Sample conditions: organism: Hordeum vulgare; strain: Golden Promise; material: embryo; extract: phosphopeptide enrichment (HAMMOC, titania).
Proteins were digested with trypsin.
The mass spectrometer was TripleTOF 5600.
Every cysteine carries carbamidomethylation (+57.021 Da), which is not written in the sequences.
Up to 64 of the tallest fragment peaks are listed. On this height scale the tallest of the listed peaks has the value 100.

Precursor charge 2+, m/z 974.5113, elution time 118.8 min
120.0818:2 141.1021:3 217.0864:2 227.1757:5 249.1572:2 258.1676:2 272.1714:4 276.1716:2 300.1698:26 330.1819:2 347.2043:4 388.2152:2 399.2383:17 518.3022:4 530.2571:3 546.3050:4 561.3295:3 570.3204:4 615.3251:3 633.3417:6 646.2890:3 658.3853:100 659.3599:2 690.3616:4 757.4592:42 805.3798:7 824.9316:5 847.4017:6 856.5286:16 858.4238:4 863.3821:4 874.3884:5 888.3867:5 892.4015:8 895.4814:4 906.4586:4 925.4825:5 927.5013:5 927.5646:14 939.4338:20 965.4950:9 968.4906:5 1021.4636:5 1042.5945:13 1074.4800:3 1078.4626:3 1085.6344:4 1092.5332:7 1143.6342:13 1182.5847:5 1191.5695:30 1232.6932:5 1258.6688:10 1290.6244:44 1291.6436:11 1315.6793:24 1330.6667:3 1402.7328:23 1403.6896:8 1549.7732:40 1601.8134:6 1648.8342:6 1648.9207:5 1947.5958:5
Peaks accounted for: 120.0818 immonium F; 272.1714 a2; 276.1716 y2; 300.1698 b2; 330.1819 y3-NH3; 347.2043 y3; 399.2383 b3; 546.3050 b4; 561.3295 y5; 615.3251 b5-H2O; 633.3417 b5; 658.3853 y6; 690.3616 b6; 757.4592 y7; 805.3798 b7; 824.9316 y16++; 856.5286 y8; 927.5646 y9; 965.4950 precursor-H2O++; 1021.4636 b9; 1042.5945 y10; 1074.4800 b10-H2O; 1143.6342 y11; 1191.5695 b11; 1258.6688 y12; 1290.6244 b12; 1315.6793 y13; 1402.7328 y14; 1549.7732 y15; 1601.8134 b15; 1648.8342 y16
Leading candidate: IWVFSGDTDAVVPLTATR (0.99)
Modified residues: none
Theoretical neutral mass: 1947.0102 Da
Bond coverage: 14 of 17
Residues whose order the peaks leave open: I1-W2, L14-T15, T17-R18